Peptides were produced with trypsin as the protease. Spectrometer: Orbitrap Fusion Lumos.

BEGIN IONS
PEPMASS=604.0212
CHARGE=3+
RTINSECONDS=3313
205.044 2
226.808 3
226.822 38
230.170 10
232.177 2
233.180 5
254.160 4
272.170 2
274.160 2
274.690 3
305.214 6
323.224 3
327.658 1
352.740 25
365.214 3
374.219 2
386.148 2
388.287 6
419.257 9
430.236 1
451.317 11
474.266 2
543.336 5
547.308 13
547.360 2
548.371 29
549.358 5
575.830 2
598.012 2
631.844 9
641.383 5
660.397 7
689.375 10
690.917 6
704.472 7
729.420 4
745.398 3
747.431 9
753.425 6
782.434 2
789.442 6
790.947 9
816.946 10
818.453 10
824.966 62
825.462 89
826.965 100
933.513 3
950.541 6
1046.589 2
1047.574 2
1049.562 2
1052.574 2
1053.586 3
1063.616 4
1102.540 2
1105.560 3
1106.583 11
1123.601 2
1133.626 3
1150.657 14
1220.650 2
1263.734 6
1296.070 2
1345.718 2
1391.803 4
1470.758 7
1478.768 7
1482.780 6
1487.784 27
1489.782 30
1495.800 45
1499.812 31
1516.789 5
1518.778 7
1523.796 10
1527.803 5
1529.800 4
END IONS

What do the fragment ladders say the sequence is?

Precursor: m/z 604.0212; charge: 3+; neutral mass: 1809.042 Da.

Take water plus a proton (19.018) as the start and read the y series from the C-terminus:
y1 451.317: +432.299 = K(+304.21)
y2 548.371: +97.054 = P
y3 704.472: +156.101 = R
y5 950.541: +246.069 = a gap consistent with D + M
y6 1063.616: +113.075 = L/I
y7 1150.657: +87.041 = S
y8 1263.734: +113.077 = L/I
y9 1391.803: +128.069 = Q
Mass difference, last y ion to MH+: 418.25 = N with the terminal +304.21

b fragments, read from the N-terminus, starting with one proton (1.007):
b1 419.257: +418.250 = N with the terminal +304.21
b2 547.308: +128.051 = Q
b3 660.397: +113.089 = L/I
b4 747.431: +87.034 = S
b(n) 1106.583: +359.152 = a gap that this step does not resolve
From the final b ion to the whole peptide (MH+ minus water): 685.46 = a gap that this step does not resolve

Result: (tmtpro)-NQLSL<gap 246.069>RPK(tmtpro), incomplete where a mass is shown. Leu and Ile weigh the same, so both are written L.

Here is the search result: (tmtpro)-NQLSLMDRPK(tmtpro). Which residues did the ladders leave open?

Gap 246.069 -> MD (246.067)
Calculated mass 1809.043 Da; observed 1809.042 Da.

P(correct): 0.99
Peaks accounted for: 451.317 -> y1; 548.371 -> y2; 274.690 -> y2++; 704.472 -> y3; 352.740 -> y3++; 950.541 -> y5; 1063.616 -> y6; 1150.657 -> y7; 575.830 -> y7++; 1263.734 -> y8; 1391.803 -> y9; 419.257 -> b1; 547.308 -> b2; 660.397 -> b3; 747.431 -> b4; 1106.583 -> b7; 631.844 -> b8++; 933.513 -> y5-NH3; 1046.589 -> y6-NH3; 1133.626 -> y7-NH3; 729.420 -> b4-H2O; 598.012 -> parent-H2O+++; 305.214 -> whole tag